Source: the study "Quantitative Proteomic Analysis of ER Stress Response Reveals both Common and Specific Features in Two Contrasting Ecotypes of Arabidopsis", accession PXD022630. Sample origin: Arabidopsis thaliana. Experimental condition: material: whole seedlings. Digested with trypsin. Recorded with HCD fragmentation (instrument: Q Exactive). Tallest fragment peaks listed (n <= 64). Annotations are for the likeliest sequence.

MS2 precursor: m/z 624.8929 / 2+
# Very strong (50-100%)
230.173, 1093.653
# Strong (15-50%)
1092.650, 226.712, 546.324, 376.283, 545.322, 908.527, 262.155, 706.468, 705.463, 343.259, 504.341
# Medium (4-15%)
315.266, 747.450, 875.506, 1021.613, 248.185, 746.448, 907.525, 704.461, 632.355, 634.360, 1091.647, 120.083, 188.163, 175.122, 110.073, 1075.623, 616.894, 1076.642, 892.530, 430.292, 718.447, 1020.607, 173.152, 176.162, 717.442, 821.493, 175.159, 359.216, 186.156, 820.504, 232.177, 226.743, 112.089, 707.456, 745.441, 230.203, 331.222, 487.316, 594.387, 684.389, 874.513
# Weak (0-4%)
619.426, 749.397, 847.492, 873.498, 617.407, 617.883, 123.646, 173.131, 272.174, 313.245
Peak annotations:
- 230.173: cleaved tag
- 376.283: y1
- 545.322: b3
- 343.259: b1
- 504.341: y2
- 315.266: a1
- 704.461: y4
- 632.355: b4
- 430.292: b2
- 717.442: a5
- 745.441: b5
- 487.316: y2-NH3
- 873.498: b6
Candidate peptides: {"[+229.1629]-LSDSIQK[+229.1629]": "99%"}
PTMs: a TMT 6/10/11-plex tag on the N-terminus and a TMT 6/10/11-plex tag on K7; Elemental formula: C49[13C]8H99N11[15N]2O17; Calculated mass: 1247.7491 Da; Mass error: +17.7 ppm; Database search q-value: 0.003; Neutral mass: 1247.771 Da; Order not fixed by the main ion series: none